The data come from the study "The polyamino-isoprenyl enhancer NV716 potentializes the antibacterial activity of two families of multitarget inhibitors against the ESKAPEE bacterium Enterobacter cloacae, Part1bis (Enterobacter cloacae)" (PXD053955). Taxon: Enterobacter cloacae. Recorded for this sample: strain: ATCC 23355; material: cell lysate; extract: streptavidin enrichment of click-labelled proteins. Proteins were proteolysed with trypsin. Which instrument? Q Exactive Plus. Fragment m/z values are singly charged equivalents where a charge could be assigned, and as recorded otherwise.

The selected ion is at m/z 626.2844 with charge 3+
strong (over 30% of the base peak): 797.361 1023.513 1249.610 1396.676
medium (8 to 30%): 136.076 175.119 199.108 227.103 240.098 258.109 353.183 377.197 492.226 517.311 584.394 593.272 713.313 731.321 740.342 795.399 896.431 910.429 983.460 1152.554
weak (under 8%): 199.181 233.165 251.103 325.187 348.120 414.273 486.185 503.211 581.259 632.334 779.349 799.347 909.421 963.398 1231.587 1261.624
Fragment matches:
y1 175.12
y3 377.20
y4 492.23
y5 593.27
y6 740.34
y7 797.36
y8 896.43
y9 983.46
b5 503.21
b7 731.32
y7-H2O 779.35
b5-NH3 486.19
b7-H2O 713.31
b9-H2O 963.40
int. YS 251.10
int. TDM 348.12
immonium Y 136.08
Proposed sequence: QASDTIDYSVGFTDMAR (99%)
Monoisotopic mass: 1875.8309 Da; Share of listed intensity explained: 43%; Cleavages seen: 10 of 16; Protein match: Thymidine phosphorylase (deoA, A0A156Q694); Position in protein: 376-392; Measured neutral mass: 1875.831 Da; Residues whose order the peaks leave open: Q1-T5, I6-D7, M15-A16